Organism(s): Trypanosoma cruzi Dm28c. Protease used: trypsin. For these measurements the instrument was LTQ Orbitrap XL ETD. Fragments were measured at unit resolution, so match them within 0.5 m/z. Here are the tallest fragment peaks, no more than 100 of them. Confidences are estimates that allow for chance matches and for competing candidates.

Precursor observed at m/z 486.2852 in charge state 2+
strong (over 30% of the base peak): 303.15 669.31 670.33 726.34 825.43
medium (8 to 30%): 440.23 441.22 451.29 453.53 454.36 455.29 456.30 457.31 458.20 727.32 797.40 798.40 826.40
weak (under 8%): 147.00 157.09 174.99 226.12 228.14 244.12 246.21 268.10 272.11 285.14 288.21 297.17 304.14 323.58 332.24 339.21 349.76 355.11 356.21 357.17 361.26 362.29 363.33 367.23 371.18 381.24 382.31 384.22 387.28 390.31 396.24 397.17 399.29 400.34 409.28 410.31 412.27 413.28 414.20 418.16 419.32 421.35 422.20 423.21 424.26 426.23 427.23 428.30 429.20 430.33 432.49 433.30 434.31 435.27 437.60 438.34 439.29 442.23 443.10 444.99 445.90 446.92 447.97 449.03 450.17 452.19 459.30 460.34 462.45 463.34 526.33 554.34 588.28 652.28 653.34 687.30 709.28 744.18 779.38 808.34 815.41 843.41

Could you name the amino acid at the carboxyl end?
Lysine, written K.

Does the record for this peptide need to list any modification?
No, there is none to report.

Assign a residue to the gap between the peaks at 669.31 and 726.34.
The observed gap, 57.03, agrees with the residue mass of glycine (G), 57.02.

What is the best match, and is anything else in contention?
RQVVADGVK (fairly confident, 95%)

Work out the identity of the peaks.
y1 (147.00), y2 (246.21), y3 (303.15), y4 (418.16), y6 (588.28), y8 (815.41), b3 (384.22), b5 (554.34), b6 (669.31), b7 (726.34), b8 (825.43), y2-H2O (228.14), b2-NH3 (268.10), b3-NH3 (367.23), b6-NH3 (652.28), b7-NH3 (709.28), a3 (356.21), a4 (455.29), y8-H2O or a8 (797.40), b6-NH3 iso1 (653.34), b6 iso1 (670.33), b7 iso1 (727.32), b8 iso1 (826.40)

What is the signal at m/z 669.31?
What appears at m/z 669.31 is b6, namely the first 6 residues (RQVVAD), charge 1+.

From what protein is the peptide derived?
Large ribosomal subunit protein uL6 alpha-beta domain-containing protein (ECC02_000339, A0A7J6YML0), residues 151 to 159; it is shared, with other genes numbering 3.

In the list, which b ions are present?
b3, b5, b6, b7 and b8.

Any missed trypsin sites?
Total missed: 1 (after R1).